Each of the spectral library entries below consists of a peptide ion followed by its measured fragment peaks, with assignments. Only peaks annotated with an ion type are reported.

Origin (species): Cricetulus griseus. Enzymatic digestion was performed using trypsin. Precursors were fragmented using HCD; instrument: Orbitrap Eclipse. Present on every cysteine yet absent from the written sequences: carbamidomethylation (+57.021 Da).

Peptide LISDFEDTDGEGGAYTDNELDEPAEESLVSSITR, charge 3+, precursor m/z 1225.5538
169.097; 7 = PA internal | 175.119; 12 = y1 | 199.180; 8 = a2 |
227.176; 6 = b2 | 244.093; 6 = NE internal | 245.077; 5 = ED internal |
276.167; 13 = y2 | 298.140; 15 = EPA internal | 350.135; 4 = SDF internal |
359.120; 5 = DNE internal | 389.250; 5 = y3 | 427.182; 15 = EPAE internal |
429.234; 5 = b4 | 460.168; 5 = TDNE internal | 463.219; 4 = ISDF internal |
476.283; 17 = y4 | 479.178; 4 = SDFE internal | 514.215; 4 = PAEES internal |
563.315; 52 = y5 | 627.300; 4 = PAEESL internal | 644.841; 18 = y12^2 |
645.343; 20 = y12^2 13C | 662.384; 33 = y6 | 705.344; 5 = b6 |
775.468; 11 = y7 | 820.375; 4 = b7 | 862.500; 27 = y8 |
991.541; 29 = y9 | 1036.443; 6 = b9 | 1120.585; 20 = y10 |
1191.621; 12 = y11 | 1222.508; 5 = b11 | 1288.675; 100 = y12 |
1399.700; 5 = y13-H2O | 1407.593; 6 = b14 | 1417.717; 17 = y13 |
1532.745; 26 = y14 | 1645.826; 9 = y15 | 1646.833; 11 = y15 13C
Confidence: 99%